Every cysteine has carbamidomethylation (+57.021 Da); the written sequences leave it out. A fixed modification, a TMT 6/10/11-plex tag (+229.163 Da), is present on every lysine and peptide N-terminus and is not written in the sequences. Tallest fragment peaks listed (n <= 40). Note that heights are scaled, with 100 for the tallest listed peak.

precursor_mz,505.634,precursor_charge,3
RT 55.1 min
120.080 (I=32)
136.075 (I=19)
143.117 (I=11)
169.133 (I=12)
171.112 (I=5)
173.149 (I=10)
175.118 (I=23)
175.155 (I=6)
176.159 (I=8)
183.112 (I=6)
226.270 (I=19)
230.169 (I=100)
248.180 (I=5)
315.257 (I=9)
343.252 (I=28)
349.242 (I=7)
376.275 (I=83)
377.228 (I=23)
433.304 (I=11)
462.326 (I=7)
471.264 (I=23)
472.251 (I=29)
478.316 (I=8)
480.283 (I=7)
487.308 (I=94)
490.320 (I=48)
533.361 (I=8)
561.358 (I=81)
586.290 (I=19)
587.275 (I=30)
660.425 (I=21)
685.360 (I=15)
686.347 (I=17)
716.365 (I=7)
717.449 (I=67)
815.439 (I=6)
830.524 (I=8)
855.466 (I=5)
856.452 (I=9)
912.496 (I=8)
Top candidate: FLAVGLVDNT[Dehydrated]VR
Match probability: 75%
Could also be: FLAVGLVD[Dehydrated]NTVR (10%)
Fragment assignments (first sequence):
120.080 (I=32) (imm. F)
136.075 (I=19) (unassigned)
143.117 (I=11) (unassigned)
169.133 (I=12) (unassigned)
171.112 (I=5) (unassigned)
173.149 (I=10) (unassigned)
175.118 (I=23) (y1)
175.155 (I=6) (unassigned)
176.159 (I=8) (unassigned)
183.112 (I=6) (unassigned)
226.270 (I=19) (unassigned)
230.169 (I=100) (tag ion)
248.180 (I=5) (unassigned)
315.257 (I=9) (unassigned)
343.252 (I=28) (unassigned)
349.242 (I=7) (a1)
376.275 (I=83) (unassigned)
377.228 (I=23) (unassigned)
433.304 (I=11) (unassigned)
462.326 (I=7) (a2)
471.264 (I=23) (y4)
472.251 (I=29) (unassigned)
478.316 (I=8) (unassigned)
480.283 (I=7) (unassigned)
487.308 (I=94) (unassigned)
490.320 (I=48) (b2)
533.361 (I=8) (a3)
561.358 (I=81) (b3)
586.290 (I=19) (y5)
587.275 (I=30) (unassigned)
660.425 (I=21) (b4)
685.360 (I=15) (y6)
686.347 (I=17) (unassigned)
716.365 (I=7) (unassigned)
717.449 (I=67) (b5)
815.439 (I=6) (unassigned)
830.524 (I=8) (b6)
855.466 (I=5) (y8)
856.452 (I=9) (unassigned)
912.496 (I=8) (unassigned)

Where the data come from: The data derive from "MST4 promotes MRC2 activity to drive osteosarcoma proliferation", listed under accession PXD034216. The material is from Homo sapiens. Experimental condition: strain: SaOS-2; material: osteosarcoma cells; tmt mix: MST4 overexpression and empty vector control, three replicates each. Proteolytic enzyme: trypsin. Spectra were acquired by HCD fragmentation; the instrument was Orbitrap Fusion.